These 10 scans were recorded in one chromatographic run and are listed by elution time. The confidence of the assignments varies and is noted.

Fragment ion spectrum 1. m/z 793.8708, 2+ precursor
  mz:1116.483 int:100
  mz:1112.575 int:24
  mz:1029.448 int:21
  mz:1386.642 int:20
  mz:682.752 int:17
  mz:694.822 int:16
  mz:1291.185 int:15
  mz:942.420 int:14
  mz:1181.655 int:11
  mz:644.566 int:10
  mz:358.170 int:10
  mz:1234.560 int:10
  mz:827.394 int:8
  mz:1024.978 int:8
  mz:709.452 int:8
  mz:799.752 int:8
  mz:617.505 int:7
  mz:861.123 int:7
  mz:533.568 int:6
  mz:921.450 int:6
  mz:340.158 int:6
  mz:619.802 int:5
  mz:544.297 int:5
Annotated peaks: 827.394: y_7+, 942.420: y_8+, 1029.448: y_9+, 1116.483: y_10+
Possible sequences:
1. LSGGGVSSDDSYVSTR | 90%
Mods: none; Intensity explained: 42%; Measured neutral mass: 1585.727 Da

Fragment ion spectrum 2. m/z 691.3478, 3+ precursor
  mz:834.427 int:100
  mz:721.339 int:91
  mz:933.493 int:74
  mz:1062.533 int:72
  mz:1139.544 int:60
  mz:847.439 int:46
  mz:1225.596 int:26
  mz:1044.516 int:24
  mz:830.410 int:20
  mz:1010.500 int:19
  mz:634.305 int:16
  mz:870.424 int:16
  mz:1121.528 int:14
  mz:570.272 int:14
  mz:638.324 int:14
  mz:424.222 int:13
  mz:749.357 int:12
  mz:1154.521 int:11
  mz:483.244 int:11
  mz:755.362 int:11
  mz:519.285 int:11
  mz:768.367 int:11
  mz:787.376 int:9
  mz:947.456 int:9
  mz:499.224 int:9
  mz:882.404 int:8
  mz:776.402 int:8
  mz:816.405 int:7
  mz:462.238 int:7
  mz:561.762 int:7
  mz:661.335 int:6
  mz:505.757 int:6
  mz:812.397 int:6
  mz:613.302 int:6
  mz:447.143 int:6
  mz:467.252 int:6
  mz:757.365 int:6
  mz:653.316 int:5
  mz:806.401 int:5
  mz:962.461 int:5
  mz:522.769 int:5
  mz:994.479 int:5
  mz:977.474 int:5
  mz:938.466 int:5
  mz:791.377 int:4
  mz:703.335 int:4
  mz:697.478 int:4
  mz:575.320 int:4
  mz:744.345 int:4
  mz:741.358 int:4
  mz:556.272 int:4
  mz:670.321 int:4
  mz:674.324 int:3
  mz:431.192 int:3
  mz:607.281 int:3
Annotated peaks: 519.285: y_4+, 634.305: y_5+, 721.339: y_6+, 834.427: y_7+, 933.493: y_8+, 467.252: y_8++, 1062.533: y_9+, 1225.596: y_10+, 613.302: y_10++, 749.357: y_13++, 870.424: y_15++, 462.238: b_3+, 575.320: b_4+, 776.402: b_6+, 847.439: b_7+, 424.222: b_7++, 1010.500: b_8+, 505.757: b_8++, 1139.544: b_9+, 570.272: b_9++, 703.335: y_6-H2O+, 816.405: y_7-H2O+, 1044.516: y_9-H2O+, 522.769: y_9-H2O++, 830.410: b_7-NH3+, 1121.528: b_9-H2O+, 561.762: b_9-NH3++, 768.367: b_13-H2O++
Possible sequences:
1. FK[+57.0215]EISNAYEVLSDDEKK | 55%
2. [+57.0215]-FKEISNAYEVLSDDEKK | 15%
3. none of these | 30%
The fragments leave the site open.
Measured neutral mass: 2071.022 Da

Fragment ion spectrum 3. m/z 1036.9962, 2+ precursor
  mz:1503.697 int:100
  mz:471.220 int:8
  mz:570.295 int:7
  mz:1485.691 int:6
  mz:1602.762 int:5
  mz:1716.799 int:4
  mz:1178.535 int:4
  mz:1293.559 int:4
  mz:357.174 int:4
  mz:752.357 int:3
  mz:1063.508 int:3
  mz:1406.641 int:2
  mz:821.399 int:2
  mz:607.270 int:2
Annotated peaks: 607.270: y_5+, 821.399: y_7+, 1063.508: y_9+, 1178.535: y_10+, 1293.559: y_11+, 1406.641: y_12+, 1503.697: y_13+, 752.357: y_13++, 1602.762: y_14+, 1716.799: y_15+, 357.174: b_3+, 471.220: b_4+, 570.295: b_5+, 1485.691: y_13-H2O+
Possible sequences:
1. [+57.0215]-ADLNVPLDDNQTITDDTR | 65%
2. AD[+57.0215]LNVPLDDNQTITDDTR | 5%
3. none of these | 30%
The fragments leave the site open.
Measured neutral mass: 2071.978 Da

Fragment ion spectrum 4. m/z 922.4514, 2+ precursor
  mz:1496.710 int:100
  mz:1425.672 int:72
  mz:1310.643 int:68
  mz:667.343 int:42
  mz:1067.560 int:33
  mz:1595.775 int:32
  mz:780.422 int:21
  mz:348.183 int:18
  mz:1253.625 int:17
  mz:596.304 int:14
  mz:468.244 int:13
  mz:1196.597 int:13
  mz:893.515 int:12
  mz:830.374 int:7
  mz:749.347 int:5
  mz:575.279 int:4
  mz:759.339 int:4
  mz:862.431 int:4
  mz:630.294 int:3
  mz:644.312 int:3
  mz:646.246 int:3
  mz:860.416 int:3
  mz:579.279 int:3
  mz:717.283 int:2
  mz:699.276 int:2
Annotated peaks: 468.244: y_4+, 596.304: y_5+, 667.343: y_6+, 780.422: y_7+, 893.515: y_8+, 1067.560: y_9+, 1196.597: y_10+, 1253.625: y_11+, 1310.643: y_12+, 1425.672: y_13+, 1496.710: y_14+, 1595.775: y_15+, 579.279: y_5-NH3+, 630.294: b_7-H2O+, 759.339: b_8-H2O+
Possible sequences:
1. TFVADGGEC[+71.0371]LIAQSYAK | 90%
Mods: propionamide on C9; Intensity explained: 90%; Measured neutral mass: 1842.888 Da

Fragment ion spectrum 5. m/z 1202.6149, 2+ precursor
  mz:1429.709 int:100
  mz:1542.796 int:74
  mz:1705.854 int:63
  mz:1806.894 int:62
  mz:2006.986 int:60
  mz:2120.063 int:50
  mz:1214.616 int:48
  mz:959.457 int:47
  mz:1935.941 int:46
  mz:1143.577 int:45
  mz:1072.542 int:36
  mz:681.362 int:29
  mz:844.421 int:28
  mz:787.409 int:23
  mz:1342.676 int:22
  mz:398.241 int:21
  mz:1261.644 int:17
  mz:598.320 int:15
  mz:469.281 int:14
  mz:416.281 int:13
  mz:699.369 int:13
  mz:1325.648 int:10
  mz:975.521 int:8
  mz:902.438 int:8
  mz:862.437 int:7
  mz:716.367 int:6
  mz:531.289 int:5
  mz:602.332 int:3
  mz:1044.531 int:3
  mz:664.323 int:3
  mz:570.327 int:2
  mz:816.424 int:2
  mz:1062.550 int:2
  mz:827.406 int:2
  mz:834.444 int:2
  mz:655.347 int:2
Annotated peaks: 531.289: y_5+, 602.332: y_6+, 716.367: y_7+, 787.409: y_8+, 902.438: y_9+, 959.457: y_10+, 1072.542: y_11+, 1143.577: y_12+, 1214.616: y_13+, 1342.676: y_14+, 1429.709: y_15+, 1542.796: y_16+, 1705.854: y_17+, 1806.894: y_18+, 1935.941: y_19+, 2006.986: y_20+, 2120.063: y_21+, 398.241: b_3+, 469.281: b_4+, 598.320: b_5+, 699.369: b_6+, 862.437: b_7+, 975.521: b_8+, 1062.550: b_9+, 1261.644: b_11+, 1325.648: y_14-NH3+, 681.362: b_6-H2O+, 844.421: b_7-H2O+, 1044.531: b_9-H2O+, 570.327: a_5+
Possible sequences:
1. [+57.0215]-VQLAETYLSQAALGDANADAIGR | 70%
2. none of these | 30%
Measured neutral mass: 2403.215 Da

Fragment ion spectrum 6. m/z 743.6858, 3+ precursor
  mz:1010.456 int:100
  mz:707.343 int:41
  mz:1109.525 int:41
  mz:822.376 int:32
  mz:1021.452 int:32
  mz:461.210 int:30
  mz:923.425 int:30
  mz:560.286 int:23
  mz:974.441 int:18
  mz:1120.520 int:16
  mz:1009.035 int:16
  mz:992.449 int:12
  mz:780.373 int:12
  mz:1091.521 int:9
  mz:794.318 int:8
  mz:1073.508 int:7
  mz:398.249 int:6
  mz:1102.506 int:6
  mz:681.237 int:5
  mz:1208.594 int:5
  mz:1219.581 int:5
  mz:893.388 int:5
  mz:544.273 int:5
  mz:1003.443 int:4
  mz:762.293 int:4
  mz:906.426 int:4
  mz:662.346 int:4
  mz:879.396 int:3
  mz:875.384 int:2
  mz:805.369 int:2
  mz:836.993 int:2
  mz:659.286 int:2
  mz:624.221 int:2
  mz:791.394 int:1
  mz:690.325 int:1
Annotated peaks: 461.210: y_4+, 560.286: y_5+, 707.343: y_6+, 822.376: y_7+, 923.425: y_8+, 1010.456: y_9+, 1109.525: y_10+, 1208.594: y_11+, 662.346: b_6+, 791.394: b_7+, 906.426: b_8+, 1021.452: b_9+, 1120.520: b_10+, 1219.581: b_11+, 690.325: y_6-NH3+, 992.449: y_9-H2O+, 1091.521: y_10-H2O+, 1003.443: b_9-H2O+, 1102.506: b_10-H2O+
Possible sequences:
1. [+57.0215]-GILGYTEDDVVSTDFVGDNR | 30%
2. GILGYTE[+57.0215]DDVVSTDFVGDNR | 10%
3. none of these | 60%
The fragments leave the site open.
Measured neutral mass: 2228.036 Da

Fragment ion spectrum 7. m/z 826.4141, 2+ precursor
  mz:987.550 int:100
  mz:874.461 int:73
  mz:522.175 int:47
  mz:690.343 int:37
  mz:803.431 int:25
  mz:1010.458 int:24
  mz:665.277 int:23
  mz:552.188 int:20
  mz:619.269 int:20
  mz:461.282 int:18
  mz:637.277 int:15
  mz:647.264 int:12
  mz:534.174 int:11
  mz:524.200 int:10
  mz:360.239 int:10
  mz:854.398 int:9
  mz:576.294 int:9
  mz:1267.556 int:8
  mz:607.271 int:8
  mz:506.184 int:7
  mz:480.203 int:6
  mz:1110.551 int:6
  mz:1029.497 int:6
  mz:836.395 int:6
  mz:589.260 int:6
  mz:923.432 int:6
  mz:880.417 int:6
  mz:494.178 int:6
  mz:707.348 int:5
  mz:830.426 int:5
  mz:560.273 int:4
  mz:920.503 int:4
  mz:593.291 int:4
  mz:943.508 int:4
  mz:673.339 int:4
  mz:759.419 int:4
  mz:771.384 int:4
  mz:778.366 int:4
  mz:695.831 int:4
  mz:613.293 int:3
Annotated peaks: 576.294: y_6+, 690.343: y_7+, 803.431: y_8+, 874.461: y_9+, 987.550: y_10+, 552.188: b_5+, 665.277: b_6+, 778.366: b_7+, 534.174: b_5-H2O+, 647.264: b_6-H2O+, 637.277: a_6+
Possible sequences:
1. DSPLDIIAINDTGGVK and an aluminium ion in place of three protons (+23.958 Da), position not fixed by the fragments | 40%
2. none of these | 60%
Measured neutral mass: 1650.814 Da

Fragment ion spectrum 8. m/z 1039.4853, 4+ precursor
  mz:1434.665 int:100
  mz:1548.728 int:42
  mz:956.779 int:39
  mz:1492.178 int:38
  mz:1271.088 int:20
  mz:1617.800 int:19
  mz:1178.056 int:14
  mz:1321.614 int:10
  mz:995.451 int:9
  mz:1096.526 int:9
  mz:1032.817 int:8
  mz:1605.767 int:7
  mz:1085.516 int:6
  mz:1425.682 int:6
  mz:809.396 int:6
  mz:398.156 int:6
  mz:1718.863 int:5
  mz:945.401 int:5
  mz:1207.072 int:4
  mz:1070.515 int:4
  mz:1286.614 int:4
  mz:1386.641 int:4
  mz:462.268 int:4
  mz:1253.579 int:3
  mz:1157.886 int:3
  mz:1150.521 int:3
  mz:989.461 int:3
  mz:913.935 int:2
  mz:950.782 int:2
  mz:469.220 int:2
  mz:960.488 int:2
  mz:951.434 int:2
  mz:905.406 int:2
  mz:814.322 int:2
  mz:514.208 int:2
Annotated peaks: 1085.516: y_9+, 1617.800: y_14+, 809.396: y_14++, 1096.526: y_19++, 1178.056: y_20++, 1271.088: y_22++, 1321.614: y_23++, 1434.665: y_25++, 956.779: y_25+++, 1492.178: y_26++, 1548.728: y_27++, 1032.817: y_27+++, 1070.515: y_28+++, 945.401: b_8+, 1286.614: b_11+, 814.322: b_7-H2O+
Possible sequences:
1. YYAAESM[+15.9949]LILDPETGEYSEEKTPSYGKDTLEDFFAK picked at isotope +1 | 90%
Mods: oxidation on M7; Intensity explained: 82%; Measured neutral mass: 4153.912 Da (M+1 peak)

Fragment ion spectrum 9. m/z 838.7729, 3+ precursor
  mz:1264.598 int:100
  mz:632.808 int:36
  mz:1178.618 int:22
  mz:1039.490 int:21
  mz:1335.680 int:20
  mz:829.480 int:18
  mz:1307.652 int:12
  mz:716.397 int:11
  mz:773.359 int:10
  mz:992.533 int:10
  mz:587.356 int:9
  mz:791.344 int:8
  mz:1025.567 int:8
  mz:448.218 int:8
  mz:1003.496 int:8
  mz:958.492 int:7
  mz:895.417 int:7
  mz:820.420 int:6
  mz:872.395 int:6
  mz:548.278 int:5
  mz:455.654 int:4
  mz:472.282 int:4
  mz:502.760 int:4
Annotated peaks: 587.356: y_5+, 716.397: y_6+, 829.480: y_7+, 992.533: y_8+, 1178.618: y_9+, 1307.652: y_10+, 1335.680: b_12+, 1025.567: b_10-H2O+
Possible sequences:
1. ISLKDGLSQTYEWYLENVVQK picked at isotope +1 | 90%
Mods: none; Intensity explained: 32%; Measured neutral mass: 2513.297 Da (M+1 peak)

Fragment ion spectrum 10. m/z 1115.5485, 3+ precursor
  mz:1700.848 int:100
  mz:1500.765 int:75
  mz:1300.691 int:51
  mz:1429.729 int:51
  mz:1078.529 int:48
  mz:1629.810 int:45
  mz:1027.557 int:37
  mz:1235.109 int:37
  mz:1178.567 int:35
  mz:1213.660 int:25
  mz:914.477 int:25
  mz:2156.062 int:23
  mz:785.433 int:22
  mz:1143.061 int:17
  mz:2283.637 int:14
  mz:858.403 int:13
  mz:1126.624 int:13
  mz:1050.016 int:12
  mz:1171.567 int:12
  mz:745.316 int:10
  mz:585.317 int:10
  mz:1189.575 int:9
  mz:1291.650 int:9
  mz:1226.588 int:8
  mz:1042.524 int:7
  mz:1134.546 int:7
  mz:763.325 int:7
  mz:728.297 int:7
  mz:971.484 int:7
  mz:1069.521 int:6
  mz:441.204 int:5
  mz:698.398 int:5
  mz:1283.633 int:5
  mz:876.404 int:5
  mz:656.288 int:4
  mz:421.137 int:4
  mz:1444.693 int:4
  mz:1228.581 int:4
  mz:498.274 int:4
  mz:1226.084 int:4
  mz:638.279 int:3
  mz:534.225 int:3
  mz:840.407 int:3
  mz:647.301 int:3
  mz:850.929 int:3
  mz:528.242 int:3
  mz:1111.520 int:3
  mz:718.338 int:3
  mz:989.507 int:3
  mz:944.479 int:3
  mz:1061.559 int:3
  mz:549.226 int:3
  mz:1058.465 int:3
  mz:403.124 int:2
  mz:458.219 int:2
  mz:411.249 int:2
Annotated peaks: 411.249: y_3+, 498.274: y_4+, 585.317: y_5+, 698.398: y_6+, 785.433: y_7+, 914.477: y_8+, 1027.557: y_9+, 1126.624: y_10+, 1213.660: y_11+, 1300.691: y_12+, 1429.729: y_13+, 1500.765: y_14+, 1629.810: y_15+, 1700.848: y_16+, 850.929: y_16++, 1050.016: y_20++, 2156.062: y_21+, 1078.529: y_21++, 1143.061: y_22++, 1178.567: y_23++, 1235.109: y_24++, 1291.650: y_25++, 458.219: b_4+, 763.325: b_6+, 876.404: b_7+, 989.507: b_8+, 1189.575: b_10+, 1069.521: y_21-H2O++, 1134.546: y_22-NH3++, 1226.588: y_24-NH3++, 441.204: b_4-NH3+, 745.316: b_6-H2O+, 858.403: b_7-H2O+, 971.484: b_8-H2O+, 1042.524: b_9-H2O+, 1171.567: b_10-H2O+, 1228.581: b_11-H2O+, 403.124: internal DSW[+31.9898]-H2O, 421.137: internal DSW[+31.9898]
Possible sequences:
1. QTIDSW[+31.9898]ILAEGPDSVAEAESSVLESLSSHVR | 85%
2. none of these | 15%
Mods: dioxidation on W6; Intensity explained: 92%; Measured neutral mass: 3343.624 Da

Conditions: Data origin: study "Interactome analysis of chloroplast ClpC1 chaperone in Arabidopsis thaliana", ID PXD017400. Sample origin: Arabidopsis thaliana. Sample conditions: material: rosette leaf, StrepTactin affinity eluate. The digesting enzyme was trypsin. The mass spectrometer was Q Exactive.